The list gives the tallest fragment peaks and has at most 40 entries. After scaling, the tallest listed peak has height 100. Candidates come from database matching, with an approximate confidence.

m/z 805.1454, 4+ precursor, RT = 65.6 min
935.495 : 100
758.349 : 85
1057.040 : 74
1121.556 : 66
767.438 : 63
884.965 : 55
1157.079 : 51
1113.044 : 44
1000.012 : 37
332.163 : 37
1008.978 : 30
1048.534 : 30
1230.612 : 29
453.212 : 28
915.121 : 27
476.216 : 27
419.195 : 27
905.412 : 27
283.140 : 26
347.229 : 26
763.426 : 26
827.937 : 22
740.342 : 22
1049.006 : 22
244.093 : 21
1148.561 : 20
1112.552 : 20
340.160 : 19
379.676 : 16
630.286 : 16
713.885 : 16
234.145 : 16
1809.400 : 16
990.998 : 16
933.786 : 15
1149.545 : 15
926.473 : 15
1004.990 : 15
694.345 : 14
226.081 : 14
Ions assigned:
234.145 → y_2
347.229 → y_3
767.438 → y_7
713.885 → y_12^2
763.426 → y_13^2
827.937 → y_14^2
884.965 → y_15^2
935.495 → y_16^2
1000.012 → y_17^2
1057.040 → y_18^2
1121.556 → y_19^2
1157.079 → y_20^2
1230.612 → y_21^2
933.786 → y_25^3
332.163 → b_3
419.195 → b_4
476.216 → b_5
630.286 → b_7
758.349 → b_8
905.412 → b_9
926.473 → y_16-18^2
990.998 → y_17-18^2
1048.534 → y_18-17^2
1112.552 → y_19-18^2
1113.044 → y_19-17^2
1148.561 → y_20-17^2
740.342 → b_8-18
226.081 → int EN-18
244.093 → int EN
283.140 → int PGQ
340.160 → int GPGQ
Peptide call: AM(ox)LSGPGQFAENETNEVNFREIPSHVLSK 0.98
Calculated mass: 3216.5510 Da
Matched intensity: 85%
Bond coverage: 17 of 28
Source protein: Elongin-C (ELOC, Q15369)
Taxon: Homo sapiens
Observed mass: 3216.552 Da
Order taken from the database: A1-L3, P6-G7, N18-I22, P23-V26, S28-K29

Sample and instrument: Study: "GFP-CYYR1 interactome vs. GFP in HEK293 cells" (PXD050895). Organism: Homo sapiens. GFP-Trap pull-down from transfected HEK293 lysates, on-bead trypsin/LysC digestion, C18 StageTip desalting; nanoLC (50 cm C18, 91 min gradient) on Q Exactive HF-X, data-dependent top-20 HCD, label-free quantification. Experimental condition: strain: HEK293; material: cell lysate; extract: GFP-Trap affinity pull-down. Digestion enzyme: trypsin. The mass spectrometer used was Q Exactive HF-X, with HCD as the fragmentation method.